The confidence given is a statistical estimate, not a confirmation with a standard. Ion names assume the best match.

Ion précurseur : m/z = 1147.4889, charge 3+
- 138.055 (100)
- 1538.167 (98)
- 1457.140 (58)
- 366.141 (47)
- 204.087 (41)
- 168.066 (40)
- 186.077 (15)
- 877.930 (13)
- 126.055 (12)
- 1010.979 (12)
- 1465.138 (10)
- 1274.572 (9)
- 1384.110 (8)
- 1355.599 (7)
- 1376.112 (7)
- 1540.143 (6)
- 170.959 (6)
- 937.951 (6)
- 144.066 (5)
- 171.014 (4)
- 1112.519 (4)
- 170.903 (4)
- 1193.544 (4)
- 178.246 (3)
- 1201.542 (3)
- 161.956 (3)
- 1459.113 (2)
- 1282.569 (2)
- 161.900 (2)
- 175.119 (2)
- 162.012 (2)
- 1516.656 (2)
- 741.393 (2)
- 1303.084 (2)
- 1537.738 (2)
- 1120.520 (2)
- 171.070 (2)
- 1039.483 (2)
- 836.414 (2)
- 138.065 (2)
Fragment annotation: no assignments
Assignment: no confident match
Measured neutral mass: 3439.445 Da

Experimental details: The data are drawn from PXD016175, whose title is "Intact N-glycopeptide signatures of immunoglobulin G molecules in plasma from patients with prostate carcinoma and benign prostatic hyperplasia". The sample derives from Homo sapiens. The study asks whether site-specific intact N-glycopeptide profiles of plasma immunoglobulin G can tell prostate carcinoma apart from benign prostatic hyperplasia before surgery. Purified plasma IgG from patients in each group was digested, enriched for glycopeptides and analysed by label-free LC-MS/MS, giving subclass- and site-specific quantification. Conditions of this sample: material: blood plasma, purified IgG; clinical group: prostate carcinoma; extract: HILIC N-glycopeptide enrichment. The digestion used trypsin. Fragmentation by HCD; spectra measured on Orbitrap Fusion Lumos.